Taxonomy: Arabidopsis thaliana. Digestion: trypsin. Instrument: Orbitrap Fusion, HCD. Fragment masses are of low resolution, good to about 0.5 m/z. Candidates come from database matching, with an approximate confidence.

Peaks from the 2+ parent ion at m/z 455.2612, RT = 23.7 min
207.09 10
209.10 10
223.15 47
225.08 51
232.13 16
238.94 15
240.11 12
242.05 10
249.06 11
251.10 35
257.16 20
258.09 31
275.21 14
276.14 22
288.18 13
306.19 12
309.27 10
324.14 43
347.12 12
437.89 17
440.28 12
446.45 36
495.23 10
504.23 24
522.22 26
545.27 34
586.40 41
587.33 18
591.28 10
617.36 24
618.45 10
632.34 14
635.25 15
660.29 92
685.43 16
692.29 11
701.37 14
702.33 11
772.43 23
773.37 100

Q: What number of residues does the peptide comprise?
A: The peptide has 8 residues.

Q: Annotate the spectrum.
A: y2 (275.21) | y5 (586.40) | y6 (685.43) | y7 (772.43) | b2 (225.08) | b3 (324.14) | b5 (522.22) | b6 (635.25) | y2-18 (257.16) | y2-17 (258.09) | b2-18 (207.09) | b3-18 (306.19) | b5-18 (504.23) | b6-18 (617.36) | parent-18^2 (446.45) | y5 isotope (587.33) | b6-18 isotope (618.45)

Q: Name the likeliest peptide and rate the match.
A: HSVPTLQK (99%)

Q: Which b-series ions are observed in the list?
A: b2, b3, b5 and b6.

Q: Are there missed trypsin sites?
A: Missed cleavages: none.